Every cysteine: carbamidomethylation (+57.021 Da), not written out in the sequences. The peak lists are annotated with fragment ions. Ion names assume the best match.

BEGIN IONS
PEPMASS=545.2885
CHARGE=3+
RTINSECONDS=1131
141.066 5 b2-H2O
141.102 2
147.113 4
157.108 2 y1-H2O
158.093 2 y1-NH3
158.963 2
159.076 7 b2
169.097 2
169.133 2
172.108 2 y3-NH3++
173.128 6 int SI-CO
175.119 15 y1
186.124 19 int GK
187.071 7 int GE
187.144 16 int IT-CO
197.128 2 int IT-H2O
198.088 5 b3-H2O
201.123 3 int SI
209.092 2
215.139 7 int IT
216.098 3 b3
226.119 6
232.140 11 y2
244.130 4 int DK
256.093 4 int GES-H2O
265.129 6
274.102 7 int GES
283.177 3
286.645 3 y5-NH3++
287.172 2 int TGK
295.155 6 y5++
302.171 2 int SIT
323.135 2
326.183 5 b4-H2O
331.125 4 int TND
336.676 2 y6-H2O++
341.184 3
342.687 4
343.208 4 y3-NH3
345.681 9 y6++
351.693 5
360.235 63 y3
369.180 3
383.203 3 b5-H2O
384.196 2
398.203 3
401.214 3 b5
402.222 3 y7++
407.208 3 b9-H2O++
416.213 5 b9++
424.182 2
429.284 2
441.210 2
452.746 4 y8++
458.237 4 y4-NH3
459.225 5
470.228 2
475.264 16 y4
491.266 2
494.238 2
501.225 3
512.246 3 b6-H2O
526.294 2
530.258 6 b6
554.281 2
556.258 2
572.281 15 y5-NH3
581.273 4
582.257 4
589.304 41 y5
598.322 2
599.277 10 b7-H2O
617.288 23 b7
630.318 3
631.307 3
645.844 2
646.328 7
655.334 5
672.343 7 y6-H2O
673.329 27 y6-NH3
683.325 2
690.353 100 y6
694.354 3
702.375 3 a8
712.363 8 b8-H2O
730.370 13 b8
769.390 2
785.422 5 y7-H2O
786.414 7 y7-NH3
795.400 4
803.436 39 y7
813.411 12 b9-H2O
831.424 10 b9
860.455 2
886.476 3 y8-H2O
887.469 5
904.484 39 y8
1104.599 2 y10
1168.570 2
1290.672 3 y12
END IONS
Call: GTGKGESITITNDKGR [very strong, 99%]
Modified residues: none
Elemental formula: C66H116N22O26
Taxon: Madurella mycetomatis
Neutral mass: 1632.844 Da

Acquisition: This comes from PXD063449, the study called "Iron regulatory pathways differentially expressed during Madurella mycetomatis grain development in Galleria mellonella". Sample origin: Madurella mycetomatis. Conditions of this sample: strain: MM55; material: mycelia; treatment: iron limitation; time: 7 days; medium: iron-deplete yeast nitrogen base with glucose and glutamine, pH 6.5; extract: SDS lysate, FASP tryptic digest. Protein cleavage by trypsin. For these measurements the instrument was Q Exactive and fragmentation was done by HCD.